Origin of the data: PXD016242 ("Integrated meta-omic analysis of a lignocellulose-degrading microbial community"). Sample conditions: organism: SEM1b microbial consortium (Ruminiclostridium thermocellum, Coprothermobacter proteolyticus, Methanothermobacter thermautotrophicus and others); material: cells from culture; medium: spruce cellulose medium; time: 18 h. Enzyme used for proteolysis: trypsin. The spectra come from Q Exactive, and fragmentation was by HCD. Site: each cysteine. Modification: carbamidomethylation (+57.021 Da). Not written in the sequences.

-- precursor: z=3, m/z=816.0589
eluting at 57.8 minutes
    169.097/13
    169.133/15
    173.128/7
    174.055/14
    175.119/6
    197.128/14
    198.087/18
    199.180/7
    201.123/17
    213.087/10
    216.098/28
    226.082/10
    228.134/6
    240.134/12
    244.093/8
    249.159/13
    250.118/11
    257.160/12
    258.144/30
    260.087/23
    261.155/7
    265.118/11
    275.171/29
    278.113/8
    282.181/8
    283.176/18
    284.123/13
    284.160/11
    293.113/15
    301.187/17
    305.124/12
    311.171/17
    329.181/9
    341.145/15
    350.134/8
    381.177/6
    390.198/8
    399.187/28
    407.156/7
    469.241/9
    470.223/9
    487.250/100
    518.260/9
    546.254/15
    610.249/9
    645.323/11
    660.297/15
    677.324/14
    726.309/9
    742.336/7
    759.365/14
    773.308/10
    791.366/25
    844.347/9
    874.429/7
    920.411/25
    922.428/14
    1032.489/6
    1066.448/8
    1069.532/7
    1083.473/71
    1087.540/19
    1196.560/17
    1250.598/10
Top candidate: AGSLPVSDFVNYIYENW(+3.99)PDQK
ID confidence: 0.90
Mass error: +2.5 ppm
Bond coverage: 12 of 20
Species: Coprothermobacter proteolyticus
Precursor neutral mass: 2445.155 Da
Residues whose order the peaks leave open: A1-S3, P5-F9, V10-N11, Q20-K21
What each peak is:
int PV-28 169.133
int SL-28 173.128
int PV 197.128
b3-18 198.087
int SL 201.123
int PD 213.087
b3 216.098
int EN-18 226.082
int EN 244.093
int NY-28 250.118
y2-18 257.160
y2-17 258.144
int YE-28 265.118
y2 275.171
int NY 278.113
int PVS 284.160
int YE 293.113
a4 301.187
int NW(+3.99) 305.124
b4-18 311.171
b4 329.181
int PDQ 341.145
int SDF 350.134
y3 390.198
int PVSD 399.187
int YEN 407.156
y4-18 469.241
y4-17 470.223
y4 487.250
int PVSDF 546.254
int PVSDFV 645.323
y5-17 660.297
y5 677.324
y6 791.366
b9 874.429
y7 920.411
y8-17 1066.448
b11-18 1069.532
y8 1083.473
b11 1087.540
y9 1196.560
b12 1250.598